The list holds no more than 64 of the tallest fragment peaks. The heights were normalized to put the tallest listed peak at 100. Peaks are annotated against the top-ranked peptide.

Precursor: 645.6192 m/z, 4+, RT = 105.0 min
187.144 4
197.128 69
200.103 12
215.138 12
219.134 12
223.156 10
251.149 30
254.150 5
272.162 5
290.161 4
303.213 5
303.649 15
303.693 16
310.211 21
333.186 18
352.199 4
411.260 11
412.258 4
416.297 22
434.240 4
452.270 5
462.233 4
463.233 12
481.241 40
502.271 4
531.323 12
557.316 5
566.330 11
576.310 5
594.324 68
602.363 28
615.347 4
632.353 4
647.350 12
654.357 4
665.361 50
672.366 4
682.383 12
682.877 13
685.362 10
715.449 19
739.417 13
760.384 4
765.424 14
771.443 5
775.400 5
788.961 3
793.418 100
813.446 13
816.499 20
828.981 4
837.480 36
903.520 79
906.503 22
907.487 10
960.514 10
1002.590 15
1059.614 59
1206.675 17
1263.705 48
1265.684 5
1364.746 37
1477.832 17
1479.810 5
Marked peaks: y2 at 303.213, y3 at 416.297, y4 at 531.323, y5 at 602.363, y6 at 715.449, y7 at 816.499, y8 at 903.520, y8^2 at 452.270, y9 at 1002.590, y10 at 1059.614, y11 at 1206.675, y12 at 1263.705, y12^2 at 632.353, y13 at 1364.746, y13^2 at 682.877, y14 at 1477.832, y14^2 at 739.417, y15^2 at 788.961, y16^2 at 837.480, b2 at 251.149, b3 at 352.199, b4 at 481.241, b5 at 594.324, b6 at 665.361, b6^2 at 333.186, b7 at 793.418, b8 at 906.503, y16-17^2 at 828.981, b4-18 at 463.233, b5-18 at 576.310, b6-18 at 647.350, b7-18 at 775.400, a2 at 223.156, a5 at 566.330, a7 at 765.424, internal LT-28 at 187.144, internal PV at 197.128, internal AQ at 200.103, internal LT at 215.138, internal LTG-18 at 254.150, internal LTG at 272.162, internal IPV at 310.211, internal PVLT at 411.260, internal PVLTGF at 615.347
Match: HLTEIAQIPVLTGFGVSTLADIKR [99%]
Modified residues: none; Error: -0.2 ppm; Cleavages seen: 21 of 23; From protein: Tryptophan synthase alpha chain (trpA, Q8DVF2); Protein positions: 199-222; Protein's organism: Streptococcus mutans; Precursor neutral mass: 2578.448 Da; Stretches of unproven order: H1-L2, K23-R24

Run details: Sample source (organism): Streptococcus mutans serotype C. Sample conditions: material: cytoplasmic membrane; medium: Terleckyj defined medium; genotype: wild type. The enzyme used for digestion was trypsin. These spectra were measured on Q Exactive HF.